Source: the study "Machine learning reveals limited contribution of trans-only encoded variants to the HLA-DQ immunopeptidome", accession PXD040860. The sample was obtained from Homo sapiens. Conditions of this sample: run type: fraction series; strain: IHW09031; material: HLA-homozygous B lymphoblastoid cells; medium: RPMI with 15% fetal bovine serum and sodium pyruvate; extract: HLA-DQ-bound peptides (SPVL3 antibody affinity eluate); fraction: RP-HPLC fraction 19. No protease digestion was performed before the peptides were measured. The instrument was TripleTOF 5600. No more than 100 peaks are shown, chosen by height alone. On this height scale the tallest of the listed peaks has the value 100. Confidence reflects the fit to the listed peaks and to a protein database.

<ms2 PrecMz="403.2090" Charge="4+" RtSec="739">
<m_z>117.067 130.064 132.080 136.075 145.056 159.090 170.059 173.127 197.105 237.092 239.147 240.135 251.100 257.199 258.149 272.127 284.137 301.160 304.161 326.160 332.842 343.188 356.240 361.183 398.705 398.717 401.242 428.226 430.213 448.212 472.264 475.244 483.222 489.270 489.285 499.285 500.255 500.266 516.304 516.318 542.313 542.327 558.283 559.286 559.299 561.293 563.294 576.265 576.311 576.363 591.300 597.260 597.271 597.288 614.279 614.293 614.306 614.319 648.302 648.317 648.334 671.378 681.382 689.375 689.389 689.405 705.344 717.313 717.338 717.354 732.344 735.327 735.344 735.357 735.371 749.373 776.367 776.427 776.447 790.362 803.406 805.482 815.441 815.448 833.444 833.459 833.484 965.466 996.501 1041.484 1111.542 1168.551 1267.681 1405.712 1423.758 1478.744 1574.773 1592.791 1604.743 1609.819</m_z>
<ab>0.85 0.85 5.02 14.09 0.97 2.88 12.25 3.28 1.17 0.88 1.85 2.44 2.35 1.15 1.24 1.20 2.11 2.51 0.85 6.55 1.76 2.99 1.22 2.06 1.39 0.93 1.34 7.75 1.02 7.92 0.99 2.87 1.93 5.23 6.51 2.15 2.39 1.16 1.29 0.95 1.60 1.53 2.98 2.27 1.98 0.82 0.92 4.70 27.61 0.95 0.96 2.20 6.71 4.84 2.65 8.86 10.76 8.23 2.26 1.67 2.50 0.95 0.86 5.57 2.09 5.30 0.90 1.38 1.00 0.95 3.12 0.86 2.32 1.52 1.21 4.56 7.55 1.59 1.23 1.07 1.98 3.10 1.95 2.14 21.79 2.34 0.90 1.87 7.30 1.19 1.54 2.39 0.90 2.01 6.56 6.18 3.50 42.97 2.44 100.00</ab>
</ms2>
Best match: WRVGDYGSLSGREK 99%
Elemental formula: C70H108N22O22 | Calculated monoisotopic mass: 1608.8009 Da | Backbone bonds with an ion: 11 of 13 | Taxon: Homo sapiens | Precursor neutral mass: 1608.807 Da
Ion assignments: [(130.064, "y2-NH3^2"), (136.075, "immonium Y"), (159.090, "immonium W"), (258.149, "y2-H2O"), (272.127, "int(VGD)"), (301.160, "int(SGR)"), (326.160, "b2-NH3"), (332.842, "y9^3"), (343.188, "b2"), (398.705, "prec-H2O^4"), (428.226, "int(RVGD)"), (472.264, "y4-NH3"), (475.244, "y13^3"), (489.285, "y4"), (499.285, "b4"), (558.283, "y5-H2O"), (559.286, "y5-H2O+i"), (559.299, "y5-NH3"), (561.293, "b10^2"), (576.265, "y11-NH3^2"), (576.311, "y5"), (597.271, "b5-NH3"), (614.306, "b5"), (671.378, "y6-H2O"), (689.389, "y6"), (732.344, "b13^2"), (776.427, "y7"), (815.441, "y8-H2O"), (833.444, "y8"), (996.501, "y9"), (1111.542, "y10"), (1168.551, "y11"), (1405.712, "y13-H2O"), (1423.758, "y13"), (1609.819, "prec")]